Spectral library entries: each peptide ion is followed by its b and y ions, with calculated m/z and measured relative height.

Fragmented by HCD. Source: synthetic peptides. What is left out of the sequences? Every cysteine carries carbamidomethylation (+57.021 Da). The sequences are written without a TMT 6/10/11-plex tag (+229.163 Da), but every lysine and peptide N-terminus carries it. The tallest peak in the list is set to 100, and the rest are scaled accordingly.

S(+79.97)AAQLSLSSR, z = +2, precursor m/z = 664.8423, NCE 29
175.119 73% y1
262.151 17% y2
349.183 31% y3
397.169 99% b1
462.267 24% y4
468.206 15% b2
539.243 40% b3
549.299 55% y5
662.383 61% y6
667.301 62% b4
780.385 36% b5
790.442 47% y7
861.479 50% y8
867.417 8% b6
932.516 100% y9
980.502 6% b7
1154.566 9% b9

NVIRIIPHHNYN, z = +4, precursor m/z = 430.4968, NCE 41
133.061 26% y1
344.213 18% b1
356.737 73% b4^2
413.279 22% b5^2
443.282 32% b2
469.821 43% b6^2
518.347 50% b7^2
556.366 13% b3
586.877 100% b8^2
825.551 7% b5
938.635 14% b6

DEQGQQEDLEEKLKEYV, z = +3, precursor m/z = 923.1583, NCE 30
345.197 28% b1
474.240 24% b2
602.298 19% b3
619.400 29% y6^2
659.320 6% b4
683.921 22% y7^2
748.442 10% y8^2
767.450 14% y4
804.984 100% y9^2
862.498 12% y10^2
880.534 15% y5
915.437 5% b6
927.019 7% y11^2
944.470 27% b12^2
991.048 9% y12^2
1001.012 12% b13^2
1044.479 8% b7
1055.078 5% y13^2
1083.588 14% y14^2
1147.618 14% y15^2
1159.506 36% b8
1212.139 14% y16^2
1237.792 4% y6
1401.633 8% b10
1495.877 4% y8
1530.676 4% b11

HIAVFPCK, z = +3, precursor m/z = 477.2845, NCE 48
184.118 3% b1^2
240.660 5% b2^2
276.179 4% b3^2
317.183 3% y3^2
367.229 100% b1
376.276 23% y1
480.313 37% b2
536.306 28% y2
551.350 36% b3
633.359 10% y3
650.419 4% b4

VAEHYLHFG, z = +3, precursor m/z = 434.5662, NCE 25
223.108 70% y2
318.661 1% y5^2
329.239 5% b1
333.692 78% b4^2
360.167 18% y3
387.190 23% y6^2
400.276 14% b2
415.224 55% b5^2
471.766 36% b6^2
473.251 15% y4
487.230 2% y8^2
529.318 76% b3
540.295 100% b7^2
636.314 31% y5
666.377 20% b4
773.373 4% y6
829.441 11% b5
942.525 40% b6

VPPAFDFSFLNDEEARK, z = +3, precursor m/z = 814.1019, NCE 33
302.211 7% y3^2
329.239 100% b1
366.732 4% y4^2
376.276 6% y1
426.291 3% b2
431.253 21% y5^2
488.767 2% y6^2
545.788 3% y7^2
594.381 3% b4
602.330 2% y8^2
603.414 2% y3
675.864 3% y9^2
719.380 4% y10^2
732.457 1% y4
741.450 1% b5
792.915 20% y11^2
850.428 4% y12^2
856.477 5% b6
861.499 4% y5
923.962 5% y13^2
959.481 5% y14^2
1008.007 13% y15^2
1056.534 84% y16^2
1090.577 3% b8
1203.653 1% y8

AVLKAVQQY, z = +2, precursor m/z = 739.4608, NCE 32
182.081 5% y1
301.207 24% b1
310.140 4% y2
400.276 26% b2
435.812 24% b4^2
438.198 3% y3
471.331 47% b5^2
513.360 16% b3
520.865 67% b6^2
584.895 100% b7^2
648.924 75% b8^2
870.618 14% b4
941.655 20% b5
965.562 16% y6
1040.723 19% b6
1078.646 19% y7
1168.782 13% b7
1177.714 19% y8

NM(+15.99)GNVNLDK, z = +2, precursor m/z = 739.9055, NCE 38
344.213 34% b1
376.276 100% y1
491.303 17% y2
548.270 2% b3
604.387 13% y3
662.313 5% b4
718.430 22% y4
761.381 3% b5
817.498 7% y5
875.424 4% b6
931.541 5% y6
988.562 17% y7
1103.535 4% b8

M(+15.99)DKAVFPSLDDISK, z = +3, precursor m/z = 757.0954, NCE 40
376.276 52% y1
377.206 2% b1
425.249 6% b3^2
460.269 3% y6^2
460.767 22% b4^2
463.308 100% y2
492.233 7% b2
510.302 25% b5^2
576.392 68% y3
583.836 14% b6^2
625.845 2% y9^2
675.878 2% b8^2
691.419 50% y4
806.446 37% y5
847.447 3% b11^2
849.490 2% b3
889.527 7% y12^2
919.530 19% y6
920.528 14% b4
947.040 3% y13^2
1006.562 21% y7
1019.596 3% b5
1103.615 52% y8
1166.664 2% b6
1250.683 13% y9
1349.751 3% y10
1350.749 2% b8
1420.788 2% y11

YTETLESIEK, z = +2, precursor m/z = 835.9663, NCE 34
376.276 100% y1
393.234 80% b1
494.281 34% b2
505.318 55% y2
618.402 23% y3
623.324 53% b3
705.434 59% y4
724.371 43% b4
834.477 42% y5
837.456 42% b5
947.561 20% y6
966.498 41% b6
1048.609 26% y7
1053.530 23% b7
1166.614 9% b8
1177.651 13% y8
1278.699 27% y9
1295.657 18% b9

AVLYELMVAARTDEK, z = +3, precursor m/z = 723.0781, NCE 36
301.207 80% b1
376.276 80% y1
400.276 60% b2
505.318 100% y2
513.360 40% b3
681.884 40% y10^2
721.393 40% y4
746.406 20% y11^2
805.466 80% b5
827.937 20% y12^2
831.958 60% b13^2
884.479 60% y13^2
896.479 20% b14^2
918.550 60% b6
934.013 40% y14^2
1049.590 20% b7

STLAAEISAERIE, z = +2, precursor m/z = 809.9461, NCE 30
148.060 2% y1
261.145 4% y2
317.202 24% b1
417.246 27% y3
418.250 26% b2
531.334 27% b3
546.288 3% y4
602.371 31% b4
617.325 6% y5
673.408 19% b5
679.878 100% b11^2
704.357 16% y6
736.420 63% b12^2
802.451 54% b6
817.441 35% y7
915.535 21% b7
946.484 12% y8
1002.567 11% b8
1017.521 21% y9
1073.604 3% b9
1088.558 23% y10
1201.642 10% y11
1202.647 15% b10
1302.690 12% y12

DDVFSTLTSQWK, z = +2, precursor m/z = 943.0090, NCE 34
345.197 25% b1
376.276 51% y1
460.224 100% b2
559.292 43% b3
562.355 40% y2
690.414 16% y3
706.361 34% b4
777.446 27% y4
793.393 18% b5
878.493 32% y5
894.441 15% b6
991.577 17% y6
1007.525 16% b7
1092.625 10% y7
1108.572 9% b8
1179.657 18% y8
1195.604 4% b9
1323.663 6% b10
1326.725 14% y9
1425.794 11% y10
1509.742 3% b11
1540.821 3% y11

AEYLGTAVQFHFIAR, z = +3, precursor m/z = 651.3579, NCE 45
175.119 37% y1
246.156 12% y2
301.207 34% b1
322.187 8% y5^2
359.240 16% y3
430.250 91% b2
506.309 34% y4
593.313 100% b3
595.327 5% y10^2
643.367 23% y5
706.397 32% b4
763.419 38% b5
790.436 15% y6
864.466 20% b6
889.477 1% b14^2
918.494 11% y7
935.504 10% b7
1017.563 4% y8
1034.572 2% b8
1088.600 2% y9
1246.669 2% y11